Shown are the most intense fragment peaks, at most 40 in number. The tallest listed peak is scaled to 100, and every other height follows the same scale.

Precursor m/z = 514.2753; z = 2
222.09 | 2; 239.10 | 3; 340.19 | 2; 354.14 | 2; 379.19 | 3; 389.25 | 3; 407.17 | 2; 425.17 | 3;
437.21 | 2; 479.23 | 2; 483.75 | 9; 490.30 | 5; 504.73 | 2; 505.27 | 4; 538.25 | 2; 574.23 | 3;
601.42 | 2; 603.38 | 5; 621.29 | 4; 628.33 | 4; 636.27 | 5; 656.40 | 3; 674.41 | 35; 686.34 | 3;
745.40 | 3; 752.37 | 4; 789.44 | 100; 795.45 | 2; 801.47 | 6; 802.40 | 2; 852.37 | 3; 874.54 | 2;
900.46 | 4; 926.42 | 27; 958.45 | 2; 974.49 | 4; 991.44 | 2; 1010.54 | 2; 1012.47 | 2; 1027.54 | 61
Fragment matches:
y3 +LTR	389.25
y4 +T	490.30
y5 +L	603.38
y6 +A	674.41
y7 +D	789.44
b3 +THD	354.14
b5 +AL	538.25
y6-18	656.40
b4-18	407.17
b6-18	621.29
precursor-18^2	505.27
precursor	1027.54
Best candidate: THDALTLTR - 99%
Formula: C43H74N14O15
Calculated monoisotopic mass: 1026.5458 Da
Error: -9.5 ppm
Taxon: Periconia digitata

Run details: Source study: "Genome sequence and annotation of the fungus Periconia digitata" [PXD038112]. Derived from Periconia digitata. Conditions of this sample: strain: Y3 (CNCM I-4278); material: mycelium. Digestion was done with trypsin. Spectrometer: timsTOF Pro.